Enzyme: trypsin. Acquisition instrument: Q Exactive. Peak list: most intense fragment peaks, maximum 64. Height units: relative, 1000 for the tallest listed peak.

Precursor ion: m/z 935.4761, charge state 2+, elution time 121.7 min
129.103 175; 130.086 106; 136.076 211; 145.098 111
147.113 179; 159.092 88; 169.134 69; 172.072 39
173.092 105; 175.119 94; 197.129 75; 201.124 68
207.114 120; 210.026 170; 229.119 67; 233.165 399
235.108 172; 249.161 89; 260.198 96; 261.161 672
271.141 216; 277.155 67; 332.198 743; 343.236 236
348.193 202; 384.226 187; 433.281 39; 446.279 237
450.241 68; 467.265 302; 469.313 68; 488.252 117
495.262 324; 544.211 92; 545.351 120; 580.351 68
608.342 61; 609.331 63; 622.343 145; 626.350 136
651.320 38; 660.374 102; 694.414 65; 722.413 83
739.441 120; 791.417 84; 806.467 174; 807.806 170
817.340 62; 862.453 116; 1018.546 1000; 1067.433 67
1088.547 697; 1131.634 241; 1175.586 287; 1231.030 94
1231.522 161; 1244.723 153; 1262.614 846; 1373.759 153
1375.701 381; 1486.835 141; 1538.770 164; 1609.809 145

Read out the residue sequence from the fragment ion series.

A neutral mass of 1868.938 Da follows from the precursor at m/z 935.4761 with charge 2+.

Here is the y series, read from the C-terminus and starting from water plus a proton (19.018):
y1 147.113: +128.095 = K
y2 260.198: +113.085 = L/I
y3 446.279: +186.081 = W
y4 545.351: +99.072 = V
y5 660.374: +115.023 = D
y6 791.417: +131.043 = M
y7 862.453: +71.036 = A
y9 1088.547: +226.094 = a gap that could be E + P
y10 1175.586: +87.039 = S
y11 1262.614: +87.028 = S
y12 1375.701: +113.087 = L/I
y13 1538.770: +163.069 = Y
y14 1609.809: +71.039 = A
Delta mass, final y ion to intact peptide (MH+): 260.14 = a gap that could be F + L/I, or L/I + M(+15.99), or P + Y

From the N-terminus, the b series, with one proton (1.007) as its origin:
b2 261.161: +260.154 = a gap that could be F + L/I
b3 332.198: +71.037 = A
b4 495.262: +163.064 = Y
b5 608.342: +113.080 = L/I

So far the sequence reads (260.154 Da)AYLSS(226.094 Da)AMDVWLK, with masses in place of the unread parts. L is written for L/I.

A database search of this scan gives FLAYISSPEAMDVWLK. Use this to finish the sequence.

The gap of 260.154 is FL, calculated 260.152.
The gap of 226.094 is PE, calculated 226.095.
The whole peptide comes to 1868.938 Da, against 1868.938 measured.

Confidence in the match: confident, 99%
Peaks accounted for:
129.103  y1-H2O
130.086  y1-NH3
136.076  imm. Y
147.113  y1
159.092  imm. W
201.124  int IS
207.114  int AY-CO
233.165  a2
235.108  int AY
249.161  int YI-CO
260.198  y2
261.161  b2
277.155  int YI
332.198  b3
348.193  int LAY
446.279  y3
467.265  a4
495.262  b4
544.211  int PEAMD
545.351  y4
580.351  a5
608.342  b5
660.374  y5
791.417  y6
862.453  y7
1088.547  y9
1175.586  y10
1262.614  y11
1375.701  y12
1538.770  y13
1609.809  y14